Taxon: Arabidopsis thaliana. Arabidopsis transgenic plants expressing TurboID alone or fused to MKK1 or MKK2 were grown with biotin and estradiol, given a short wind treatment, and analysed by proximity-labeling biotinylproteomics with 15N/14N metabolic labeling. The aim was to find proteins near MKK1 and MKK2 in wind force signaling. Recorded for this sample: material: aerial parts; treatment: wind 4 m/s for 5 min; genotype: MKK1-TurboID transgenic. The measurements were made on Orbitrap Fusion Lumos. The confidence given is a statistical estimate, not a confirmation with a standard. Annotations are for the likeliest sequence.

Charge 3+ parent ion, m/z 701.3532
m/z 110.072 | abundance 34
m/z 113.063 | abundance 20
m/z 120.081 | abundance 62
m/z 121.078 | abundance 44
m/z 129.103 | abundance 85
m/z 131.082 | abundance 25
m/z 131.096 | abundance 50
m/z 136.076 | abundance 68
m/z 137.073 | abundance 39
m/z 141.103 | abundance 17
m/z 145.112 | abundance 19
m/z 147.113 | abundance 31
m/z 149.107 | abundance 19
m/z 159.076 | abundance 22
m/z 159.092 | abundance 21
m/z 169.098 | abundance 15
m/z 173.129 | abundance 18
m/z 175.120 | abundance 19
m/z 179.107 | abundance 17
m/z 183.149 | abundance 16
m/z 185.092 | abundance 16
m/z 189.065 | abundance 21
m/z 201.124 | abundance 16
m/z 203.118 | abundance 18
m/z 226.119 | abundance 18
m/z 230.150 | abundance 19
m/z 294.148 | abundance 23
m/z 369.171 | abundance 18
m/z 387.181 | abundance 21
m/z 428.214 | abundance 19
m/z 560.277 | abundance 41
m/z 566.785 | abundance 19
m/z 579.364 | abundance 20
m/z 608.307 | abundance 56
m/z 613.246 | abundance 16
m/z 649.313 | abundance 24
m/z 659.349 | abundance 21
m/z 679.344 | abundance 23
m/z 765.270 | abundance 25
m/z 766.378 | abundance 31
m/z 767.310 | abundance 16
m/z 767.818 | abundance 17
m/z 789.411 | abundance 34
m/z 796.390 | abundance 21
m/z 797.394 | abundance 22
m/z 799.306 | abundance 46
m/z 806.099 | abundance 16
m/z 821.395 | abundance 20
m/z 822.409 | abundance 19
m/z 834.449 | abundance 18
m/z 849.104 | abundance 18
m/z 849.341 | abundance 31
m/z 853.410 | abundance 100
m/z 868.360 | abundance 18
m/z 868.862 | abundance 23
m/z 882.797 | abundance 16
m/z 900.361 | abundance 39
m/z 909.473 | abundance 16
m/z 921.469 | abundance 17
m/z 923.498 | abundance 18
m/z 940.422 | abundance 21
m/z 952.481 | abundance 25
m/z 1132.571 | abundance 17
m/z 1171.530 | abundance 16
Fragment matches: y_1 +K at 147.113, y_2 +M(+15.99) at 294.148, y_6 at 608.307, y_7 +A at 679.344, y_8 +S at 766.378, y_9 +S at 853.410, y_10 +V at 952.481, b_2 +TK at 230.150, b_3++ +S at 159.092, b_9 at 921.469, y_1-H2O at 129.103, y_9-CH4SO at 789.411, b_11-H2O at 1132.571, b_11-H2O++ at 566.785, imm Y at 136.076
Ranking:
  TKSVYAAAEQTVSSAGSAVM(+15.99)K (99%)
PTMs: oxidation on M20 | Theoretical neutral mass: 2101.0361 Da | Share of listed intensity explained: 33% | Protein match: Binding partner of ACD11 1 (BPA1, Q9LFD5) | Protein's organism: Arabidopsis thaliana | Observed mass: 2101.038 Da | Order taken from the database: T1-K2, V4-E9, Q10-T11, G16-V19